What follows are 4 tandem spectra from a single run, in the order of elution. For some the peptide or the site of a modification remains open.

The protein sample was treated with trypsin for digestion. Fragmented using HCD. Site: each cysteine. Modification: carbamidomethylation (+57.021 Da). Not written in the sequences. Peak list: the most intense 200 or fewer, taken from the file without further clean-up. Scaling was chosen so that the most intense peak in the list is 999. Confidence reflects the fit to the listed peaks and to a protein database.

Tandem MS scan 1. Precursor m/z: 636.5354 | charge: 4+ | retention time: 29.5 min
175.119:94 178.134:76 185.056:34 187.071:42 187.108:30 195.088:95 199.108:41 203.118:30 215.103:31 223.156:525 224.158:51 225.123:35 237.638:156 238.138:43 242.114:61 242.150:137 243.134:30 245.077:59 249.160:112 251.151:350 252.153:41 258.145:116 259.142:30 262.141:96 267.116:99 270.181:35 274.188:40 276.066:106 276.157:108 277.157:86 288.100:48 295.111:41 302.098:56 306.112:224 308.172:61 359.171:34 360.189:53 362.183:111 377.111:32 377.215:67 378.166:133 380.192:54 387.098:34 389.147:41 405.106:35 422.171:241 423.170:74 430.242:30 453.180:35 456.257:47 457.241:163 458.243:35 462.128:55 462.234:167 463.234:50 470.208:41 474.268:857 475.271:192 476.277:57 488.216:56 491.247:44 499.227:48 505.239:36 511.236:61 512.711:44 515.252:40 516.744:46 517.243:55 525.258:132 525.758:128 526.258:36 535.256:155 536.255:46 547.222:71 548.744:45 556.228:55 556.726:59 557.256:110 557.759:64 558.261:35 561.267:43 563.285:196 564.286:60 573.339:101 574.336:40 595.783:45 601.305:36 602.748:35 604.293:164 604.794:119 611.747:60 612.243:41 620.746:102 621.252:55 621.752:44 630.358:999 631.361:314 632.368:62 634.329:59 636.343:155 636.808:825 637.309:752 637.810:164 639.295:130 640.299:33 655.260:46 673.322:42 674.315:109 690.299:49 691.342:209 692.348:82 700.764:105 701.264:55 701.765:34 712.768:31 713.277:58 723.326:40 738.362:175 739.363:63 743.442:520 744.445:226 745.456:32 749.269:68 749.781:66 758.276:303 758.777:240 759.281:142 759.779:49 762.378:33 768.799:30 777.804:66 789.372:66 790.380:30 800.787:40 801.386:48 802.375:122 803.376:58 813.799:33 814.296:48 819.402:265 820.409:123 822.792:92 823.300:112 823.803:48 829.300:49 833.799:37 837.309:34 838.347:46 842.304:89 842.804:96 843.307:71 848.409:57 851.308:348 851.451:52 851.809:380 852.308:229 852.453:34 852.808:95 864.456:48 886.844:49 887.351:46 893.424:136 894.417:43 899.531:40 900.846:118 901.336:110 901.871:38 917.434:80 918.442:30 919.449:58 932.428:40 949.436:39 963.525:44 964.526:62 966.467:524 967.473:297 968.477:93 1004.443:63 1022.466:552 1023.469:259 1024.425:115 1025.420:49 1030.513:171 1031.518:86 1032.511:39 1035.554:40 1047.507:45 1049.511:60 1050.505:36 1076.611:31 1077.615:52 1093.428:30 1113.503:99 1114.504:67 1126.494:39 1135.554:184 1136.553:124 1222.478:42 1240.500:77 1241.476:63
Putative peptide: TPYHHSDGESECDEGVLGVPTTR, confident
Modified residues: only the fixed ones | Chemical formula: C105H159N31O41S | Bond coverage: 17 of 22 | Order taken from the database: T1-P2, Y3-H4, H5-S6, G8-E9
Peak annotations:
175.119  y1
199.108  b2
237.638  y4²⁺
238.138  y4²⁺+i
259.142  y2-NH3
270.181  int GVL
302.098  int DGE
360.189  y3-NH3
377.111  int SEC
377.215  y3
387.098  int ECD-H2O
405.106  int ECD
456.257  y4-H2O
457.241  y4-NH3
458.243  y4-NH3+i
462.128  int CDEG
474.268  y4
475.271  y4+i
476.277  y4+2i
499.227  b4
512.711  b9²⁺
547.222  b10-H2O²⁺
556.228  b10²⁺
556.726  b10²⁺+i
573.339  y5
611.747  b11-H2O²⁺
612.243  b11-H2O²⁺+i
620.746  b11²⁺
621.252  b11²⁺+i
621.752  b11²⁺+2i
630.358  y6
631.361  y6+i
632.368  y6+2i
700.764  b12²⁺
701.264  b12²⁺+i
701.765  b12²⁺+2i
723.326  b6
743.442  y7
744.445  y7+i
749.269  b13-H2O²⁺
758.276  b13²⁺
758.777  b13²⁺+i
759.281  b13²⁺+2i
759.779  b13²⁺+3i
813.799  b14-H2O²⁺
814.296  b14-H2O²⁺+i
822.792  b14²⁺
823.300  b14²⁺+i
823.803  b14²⁺+2i
838.347  b7
842.304  b15-H2O²⁺
842.804  b15-H2O²⁺+i
843.307  b15-H2O²⁺+2i
851.308  b15²⁺
851.809  b15²⁺+i
852.308  b15²⁺+2i
852.808  b15²⁺+3i
899.531  y9
900.846  b16²⁺
1024.425  b9
1025.420  b9+i
1093.428  b10-H2O
1222.478  b11-H2O
1240.500  b11

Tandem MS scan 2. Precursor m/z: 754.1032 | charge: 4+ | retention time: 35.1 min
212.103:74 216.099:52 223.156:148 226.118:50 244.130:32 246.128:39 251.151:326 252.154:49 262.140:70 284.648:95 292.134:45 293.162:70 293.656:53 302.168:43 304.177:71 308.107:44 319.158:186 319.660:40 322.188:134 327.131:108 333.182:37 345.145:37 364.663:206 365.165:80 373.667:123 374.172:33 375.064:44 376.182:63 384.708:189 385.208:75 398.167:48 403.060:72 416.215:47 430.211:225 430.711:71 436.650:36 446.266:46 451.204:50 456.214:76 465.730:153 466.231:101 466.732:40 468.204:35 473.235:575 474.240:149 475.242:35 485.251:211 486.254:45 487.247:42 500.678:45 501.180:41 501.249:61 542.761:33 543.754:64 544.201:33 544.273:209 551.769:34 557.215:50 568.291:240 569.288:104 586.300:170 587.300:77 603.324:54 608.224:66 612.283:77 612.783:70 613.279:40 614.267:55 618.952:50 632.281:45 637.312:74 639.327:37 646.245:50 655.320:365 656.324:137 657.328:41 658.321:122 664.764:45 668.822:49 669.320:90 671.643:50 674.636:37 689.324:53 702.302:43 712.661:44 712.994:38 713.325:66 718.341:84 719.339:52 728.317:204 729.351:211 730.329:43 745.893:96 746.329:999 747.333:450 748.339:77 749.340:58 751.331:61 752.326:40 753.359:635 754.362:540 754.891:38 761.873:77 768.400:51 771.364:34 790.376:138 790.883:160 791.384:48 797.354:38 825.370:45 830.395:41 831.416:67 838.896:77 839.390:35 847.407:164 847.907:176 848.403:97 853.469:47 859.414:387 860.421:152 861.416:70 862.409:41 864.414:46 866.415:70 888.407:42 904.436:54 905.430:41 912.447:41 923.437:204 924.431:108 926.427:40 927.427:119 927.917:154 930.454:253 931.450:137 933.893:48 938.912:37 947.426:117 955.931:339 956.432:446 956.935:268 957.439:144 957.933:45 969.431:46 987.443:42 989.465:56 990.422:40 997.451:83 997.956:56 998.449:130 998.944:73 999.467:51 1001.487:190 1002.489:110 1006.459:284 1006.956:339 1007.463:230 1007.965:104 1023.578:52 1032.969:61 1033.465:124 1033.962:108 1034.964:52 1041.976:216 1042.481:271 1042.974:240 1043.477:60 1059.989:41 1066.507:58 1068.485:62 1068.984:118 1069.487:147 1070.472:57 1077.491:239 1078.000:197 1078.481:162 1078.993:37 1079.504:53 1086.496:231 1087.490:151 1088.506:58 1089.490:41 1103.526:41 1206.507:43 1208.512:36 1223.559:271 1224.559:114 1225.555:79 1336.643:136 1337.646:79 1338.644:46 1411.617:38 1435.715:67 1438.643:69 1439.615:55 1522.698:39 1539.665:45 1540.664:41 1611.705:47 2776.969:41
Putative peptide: HLAYTCIAATGCNGSVLHYGHANAPNDK isolated at M+1, confident
Modified residues: only the fixed ones | Chemical formula: C128H194N40O41S2 | Bond coverage: 25 of 27 | Order taken from the database: H1-L2, D27-K28
Peak annotations:
212.103  int PN
223.156  a2
244.130  y2-H2O
251.151  b2
252.154  b2+i
262.140  y2
284.648  b5-H2O²⁺
293.656  b5²⁺
304.177  b3-H2O
322.188  b3
327.131  int PND
364.663  b6-H2O²⁺
365.165  b6-H2O²⁺+i
373.667  b6²⁺
374.172  b6²⁺+i
376.182  y3
398.167  int APND
430.211  b7²⁺
430.711  b7²⁺+i
456.214  y4-NH3
465.730  b8²⁺
466.231  b8²⁺+i
466.732  b8²⁺+2i
473.235  y4
474.240  y4+i
475.242  y4+2i
485.251  b4
486.254  b4+i
501.249  b9²⁺
542.761  b10-H2O²⁺
543.754  y10²⁺
544.273  y5
551.769  b10²⁺
568.291  b5-H2O
586.300  b5
587.300  b5+i
612.283  y11²⁺
612.783  y11²⁺+i
658.321  y6
668.822  y12²⁺
669.320  y12²⁺+i
718.341  a6
719.339  a6+i
728.317  b6-H2O
729.351  y7
746.329  b6
747.333  b6+i
748.339  b6+2i
749.340  b6+3i
761.873  y14²⁺
790.376  y15²⁺
790.883  y15²⁺+i
791.384  y15²⁺+2i
831.416  a7
847.407  y16²⁺
847.907  y16²⁺+i
848.403  y16²⁺+2i
859.414  b7
860.421  b7+i
866.415  y8
912.447  b8-H2O
923.437  y9
927.427  y17²⁺
930.454  b8
931.450  b8+i
947.426  y18-NH3²⁺
955.931  y18²⁺
956.432  y18²⁺+i
956.935  y18²⁺+2i
957.439  y18²⁺+3i
997.451  y19-H2O²⁺
997.956  y19-H2O²⁺+i
1001.487  b9
1002.489  b9+i
1006.459  y19²⁺
1006.956  y19²⁺+i
1007.463  y19²⁺+2i
1007.965  y19²⁺+3i
1032.969  y20-H2O²⁺
1033.465  y20-NH3²⁺
1033.962  y20-NH3²⁺+i
1041.976  y20²⁺
1042.481  y20²⁺+i
1042.974  y20²⁺+2i
1043.477  y20²⁺+3i
1068.485  y10-H2O
1068.984  y21-NH3²⁺
1069.487  y21-NH3²⁺+i
1077.491  y21²⁺
1078.000  y21²⁺+i
1086.496  y10
1087.490  y10+i
1223.559  y11
1224.559  y11+i
1225.555  y11+2i
1336.643  y12
1337.646  y12+i
1338.644  y12+2i
1435.715  y13

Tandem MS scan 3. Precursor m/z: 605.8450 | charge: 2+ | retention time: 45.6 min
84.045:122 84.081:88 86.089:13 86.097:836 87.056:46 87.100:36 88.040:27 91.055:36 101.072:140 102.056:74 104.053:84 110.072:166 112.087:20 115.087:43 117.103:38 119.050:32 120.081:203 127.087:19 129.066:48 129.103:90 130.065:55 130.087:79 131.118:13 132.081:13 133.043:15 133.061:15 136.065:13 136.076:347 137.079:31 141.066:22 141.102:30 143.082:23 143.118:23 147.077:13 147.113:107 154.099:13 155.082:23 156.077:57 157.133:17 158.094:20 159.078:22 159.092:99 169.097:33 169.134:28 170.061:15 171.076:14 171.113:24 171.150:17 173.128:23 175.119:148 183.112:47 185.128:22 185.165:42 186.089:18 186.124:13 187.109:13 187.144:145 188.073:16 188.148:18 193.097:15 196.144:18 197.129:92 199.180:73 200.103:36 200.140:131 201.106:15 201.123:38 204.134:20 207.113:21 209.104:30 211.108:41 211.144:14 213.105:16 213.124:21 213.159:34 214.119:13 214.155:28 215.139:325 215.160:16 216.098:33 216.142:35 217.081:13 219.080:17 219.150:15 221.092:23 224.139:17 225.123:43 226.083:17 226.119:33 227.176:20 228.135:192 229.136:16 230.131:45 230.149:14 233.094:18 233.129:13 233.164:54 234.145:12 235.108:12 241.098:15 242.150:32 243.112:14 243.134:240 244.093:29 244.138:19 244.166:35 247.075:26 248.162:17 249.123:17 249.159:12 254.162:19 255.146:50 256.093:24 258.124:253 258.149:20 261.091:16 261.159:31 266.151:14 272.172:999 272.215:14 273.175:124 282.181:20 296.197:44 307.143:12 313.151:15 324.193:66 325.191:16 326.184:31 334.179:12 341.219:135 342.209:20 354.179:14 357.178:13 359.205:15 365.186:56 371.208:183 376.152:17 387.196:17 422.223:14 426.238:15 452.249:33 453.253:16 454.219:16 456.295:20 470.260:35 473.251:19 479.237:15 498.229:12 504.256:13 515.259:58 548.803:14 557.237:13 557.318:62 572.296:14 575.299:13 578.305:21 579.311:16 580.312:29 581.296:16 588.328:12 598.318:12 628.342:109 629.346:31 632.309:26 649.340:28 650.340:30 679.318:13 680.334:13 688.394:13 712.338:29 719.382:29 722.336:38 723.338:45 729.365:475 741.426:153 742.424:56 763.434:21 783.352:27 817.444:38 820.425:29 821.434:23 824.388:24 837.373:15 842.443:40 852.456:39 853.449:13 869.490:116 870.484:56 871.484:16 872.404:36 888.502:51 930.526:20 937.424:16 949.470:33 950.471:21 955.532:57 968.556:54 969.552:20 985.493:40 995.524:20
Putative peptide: ELVQLIQDPR, tentative; ELVQIIQDPR, tentative
Peak annotations (top candidate):
84.045  Imm-E-H2O
86.097  Imm-L/I
87.100  Imm-L/I+i
88.040  Imm-D
101.072  Imm-Q
102.056  a1
112.087  Imm-R-NH3
158.094  y1-NH3
175.119  y1
215.139  a2
216.142  a2+i
225.123  b2-H2O
243.134  b2
244.138  b2+i
254.162  y2-H2O
255.146  y2-NH3
272.172  y2
273.175  y2+i
324.193  b3-H2O
341.219  int LVQ
357.178  int IQD
387.196  y3
426.238  y7-H2O²⁺
452.249  b4-H2O
453.253  b4-H2O+i
470.260  b4
498.229  y4-NH3
515.259  y4
628.342  y5
629.346  y5+i
741.426  y6
742.424  y6+i
852.456  y7-NH3
869.490  y7
968.556  y8
969.552  y8+i

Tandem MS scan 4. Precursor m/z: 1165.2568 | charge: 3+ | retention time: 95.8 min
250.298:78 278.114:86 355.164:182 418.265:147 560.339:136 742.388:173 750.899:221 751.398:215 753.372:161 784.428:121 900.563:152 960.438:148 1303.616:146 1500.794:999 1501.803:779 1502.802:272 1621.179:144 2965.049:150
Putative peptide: STPEQGFNVTLEYNLADLPADTTDLVQAASALK isolated at M+1, tentative
Peak annotations:
278.114  int YN
355.164  int PEQ
418.265  y4
560.339  y6
742.388  y15-NH3²⁺
750.899  y15²⁺
751.398  y15²⁺+i
960.438  b9
1303.616  b12
1500.794  y15
1501.803  y15+i
1502.802  y15+2i